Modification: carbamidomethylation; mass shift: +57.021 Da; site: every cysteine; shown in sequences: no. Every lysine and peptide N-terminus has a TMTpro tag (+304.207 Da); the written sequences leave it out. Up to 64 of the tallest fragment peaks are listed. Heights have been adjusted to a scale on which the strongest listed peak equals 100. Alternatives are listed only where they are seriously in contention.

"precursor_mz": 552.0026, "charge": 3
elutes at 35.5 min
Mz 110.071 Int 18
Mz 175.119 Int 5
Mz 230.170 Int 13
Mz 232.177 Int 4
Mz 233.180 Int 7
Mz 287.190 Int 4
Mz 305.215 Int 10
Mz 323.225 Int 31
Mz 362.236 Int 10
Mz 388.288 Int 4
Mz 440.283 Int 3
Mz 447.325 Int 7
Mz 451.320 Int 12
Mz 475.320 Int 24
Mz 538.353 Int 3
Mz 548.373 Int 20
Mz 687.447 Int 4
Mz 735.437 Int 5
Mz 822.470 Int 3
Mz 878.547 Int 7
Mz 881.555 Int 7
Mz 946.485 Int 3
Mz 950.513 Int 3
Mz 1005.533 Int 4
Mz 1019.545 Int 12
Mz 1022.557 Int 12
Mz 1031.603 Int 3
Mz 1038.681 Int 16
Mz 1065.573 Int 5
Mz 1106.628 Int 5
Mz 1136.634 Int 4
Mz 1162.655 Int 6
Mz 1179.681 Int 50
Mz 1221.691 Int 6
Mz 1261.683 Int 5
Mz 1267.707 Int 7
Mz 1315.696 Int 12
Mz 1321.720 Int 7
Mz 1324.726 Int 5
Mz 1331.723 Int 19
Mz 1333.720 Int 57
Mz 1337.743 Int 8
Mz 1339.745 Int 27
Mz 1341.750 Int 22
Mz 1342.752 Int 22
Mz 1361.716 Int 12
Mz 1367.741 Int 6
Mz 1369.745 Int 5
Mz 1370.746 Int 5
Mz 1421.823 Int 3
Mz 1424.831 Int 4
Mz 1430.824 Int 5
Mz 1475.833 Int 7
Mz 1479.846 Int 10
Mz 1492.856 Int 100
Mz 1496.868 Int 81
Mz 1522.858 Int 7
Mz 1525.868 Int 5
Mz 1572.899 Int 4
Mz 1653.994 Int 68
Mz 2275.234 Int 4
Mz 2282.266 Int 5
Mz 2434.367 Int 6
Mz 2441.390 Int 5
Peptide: GIPYSQRPK
Confidence in the match: near certain
Monoisotopic mass: 1652.9859 Da
Error: +0.0 ppm
Explained intensity: 26%
Backbone bonds with an ion: 6 of 8
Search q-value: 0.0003
Protein: Plexin-A3 (Plxna3, D3ZPX4)
Residues: 1518-1526
Protein's organism: Rattus norvegicus
Observed mass: 1652.986 Da
Stretches of unproven order: P3-Y4, Q6-R7
Annotated peaks:
451.320: y1
548.373: y2
1179.681: y7
362.236: b1
475.320: b2
735.437: b4
822.470: b5
1106.628: b7
687.447: y3-NH3
1162.655: y7-NH3
447.325: a2
1653.994: precursor
305.215: tag ion

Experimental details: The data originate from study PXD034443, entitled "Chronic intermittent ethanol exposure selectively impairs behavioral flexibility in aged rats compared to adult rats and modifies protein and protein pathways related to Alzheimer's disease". Sample species: Rattus norvegicus. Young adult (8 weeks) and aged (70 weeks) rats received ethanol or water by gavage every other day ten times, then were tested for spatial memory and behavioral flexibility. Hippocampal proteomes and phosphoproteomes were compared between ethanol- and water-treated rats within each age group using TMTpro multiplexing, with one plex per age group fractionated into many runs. Recorded for this sample: material: hippocampus; time: aged (70 weeks old at start); tmt mix: ethanol gavage and water gavage rats; fraction: 15. Digestion enzyme: trypsin. Instrument: Q Exactive HF.